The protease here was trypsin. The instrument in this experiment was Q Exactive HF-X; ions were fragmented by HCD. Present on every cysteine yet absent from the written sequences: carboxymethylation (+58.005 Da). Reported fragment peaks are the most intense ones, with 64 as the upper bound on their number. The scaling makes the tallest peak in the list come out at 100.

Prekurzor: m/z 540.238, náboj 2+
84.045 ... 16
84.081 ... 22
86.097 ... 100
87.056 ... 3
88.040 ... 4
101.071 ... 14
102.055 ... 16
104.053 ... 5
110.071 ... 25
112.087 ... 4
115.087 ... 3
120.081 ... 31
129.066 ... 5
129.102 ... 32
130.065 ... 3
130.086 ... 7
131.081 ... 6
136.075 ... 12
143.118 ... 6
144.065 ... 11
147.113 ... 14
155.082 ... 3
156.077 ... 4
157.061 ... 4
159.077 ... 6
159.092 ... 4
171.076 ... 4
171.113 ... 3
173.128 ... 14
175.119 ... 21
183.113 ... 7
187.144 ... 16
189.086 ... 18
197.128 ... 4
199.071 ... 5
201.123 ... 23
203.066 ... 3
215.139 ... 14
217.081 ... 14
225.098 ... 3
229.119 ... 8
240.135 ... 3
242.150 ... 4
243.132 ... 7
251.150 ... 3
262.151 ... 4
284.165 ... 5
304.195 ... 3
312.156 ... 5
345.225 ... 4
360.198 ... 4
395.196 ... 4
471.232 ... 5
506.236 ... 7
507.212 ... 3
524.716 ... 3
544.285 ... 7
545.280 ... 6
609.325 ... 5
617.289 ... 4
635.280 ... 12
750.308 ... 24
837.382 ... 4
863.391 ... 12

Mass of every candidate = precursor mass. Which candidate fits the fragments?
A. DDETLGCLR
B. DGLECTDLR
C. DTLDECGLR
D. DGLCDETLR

C; DTLDECGLR.

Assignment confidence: high, 99%
Annotated peaks:
86.097 → Imm-L/I
750.308 → y6
175.119 → y1
189.086 → a2
84.045 → Imm-E-18
102.055 → Imm-E
217.081 → b2
863.391 → y7
635.280 → y5
506.236 → y4
199.071 → b2-18
312.156 → b3-18
345.225 → y3
88.040 → a1
112.087 → Imm-R-17